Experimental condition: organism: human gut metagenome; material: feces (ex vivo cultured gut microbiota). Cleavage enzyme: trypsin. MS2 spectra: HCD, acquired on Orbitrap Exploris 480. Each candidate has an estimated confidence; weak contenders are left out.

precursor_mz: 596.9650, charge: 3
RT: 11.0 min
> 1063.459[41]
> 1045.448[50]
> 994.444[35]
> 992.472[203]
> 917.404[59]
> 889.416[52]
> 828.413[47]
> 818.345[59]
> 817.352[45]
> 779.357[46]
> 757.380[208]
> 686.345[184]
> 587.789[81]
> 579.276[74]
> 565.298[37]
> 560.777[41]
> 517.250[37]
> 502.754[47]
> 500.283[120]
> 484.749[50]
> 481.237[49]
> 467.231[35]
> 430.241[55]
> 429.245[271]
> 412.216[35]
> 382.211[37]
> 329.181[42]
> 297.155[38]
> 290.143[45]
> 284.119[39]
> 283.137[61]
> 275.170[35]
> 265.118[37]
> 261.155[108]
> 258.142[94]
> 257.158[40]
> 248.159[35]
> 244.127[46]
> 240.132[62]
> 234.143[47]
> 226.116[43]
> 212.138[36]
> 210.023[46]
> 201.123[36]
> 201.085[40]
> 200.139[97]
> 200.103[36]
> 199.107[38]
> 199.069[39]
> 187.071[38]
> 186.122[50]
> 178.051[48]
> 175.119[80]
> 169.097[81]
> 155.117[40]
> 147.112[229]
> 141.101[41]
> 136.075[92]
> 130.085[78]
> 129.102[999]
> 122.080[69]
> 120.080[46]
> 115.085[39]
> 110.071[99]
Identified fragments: y1 (147.112); y2 (261.155); y4 (429.245); y5 (500.283); y7 (686.345); y8 (757.380); y9 (828.413); b2 (200.139); b3 (329.181); b8++ (481.237); y1-H2O (129.102); y1-NH3 (130.085); y2-NH3 (244.127); y4-NH3 (412.216); int(AAG) (200.103); int(APA) (240.132)
Peptide matches:
* KAEKIDM[Oxidation]EAAGEAPANK (confidence 99%)
PTMs: oxidation on M7
Molecular formula: C74H125N21O28S
Cleavages seen: 9 of 16